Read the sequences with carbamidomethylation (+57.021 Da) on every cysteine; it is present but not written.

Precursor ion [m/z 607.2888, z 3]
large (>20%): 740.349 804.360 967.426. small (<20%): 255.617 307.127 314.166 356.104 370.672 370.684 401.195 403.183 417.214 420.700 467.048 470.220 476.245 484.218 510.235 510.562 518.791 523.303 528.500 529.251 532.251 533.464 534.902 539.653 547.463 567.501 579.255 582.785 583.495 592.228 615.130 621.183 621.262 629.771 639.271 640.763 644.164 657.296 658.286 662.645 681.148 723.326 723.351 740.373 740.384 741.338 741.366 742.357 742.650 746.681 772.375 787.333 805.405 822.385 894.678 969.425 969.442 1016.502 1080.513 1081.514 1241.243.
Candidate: QRDQEFYIPY(ph)RPK, probability 90%
Modifications: phosphorylation on Y10; Chemical formula: C80H119N22O25P; Calculated mass: 1818.8454 Da; Bonds covered: 4 of 12; Protein match: ATP-dependent RNA helicase DDX54 (DDX54, Q8TDD1); Position in protein: 675-687; Precursor neutral mass: 1818.845 Da
Explained peaks: 370.684: y5^2, 484.218: b7^2, 532.251: b8-17^2, 657.296: b5, 723.326: y5-17, 740.349: y5, 787.333: b6-17, 804.360: b6, 967.426: b7, 1016.502: y7, 1080.513: b8

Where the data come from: Source species: Homo sapiens. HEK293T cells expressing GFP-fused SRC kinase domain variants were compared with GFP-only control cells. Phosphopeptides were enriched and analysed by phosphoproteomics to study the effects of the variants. Experimental condition: strain: HEK293T; material: cell lysate; extract: TiO2 phosphopeptide enrichment. Digestion protease: trypsin.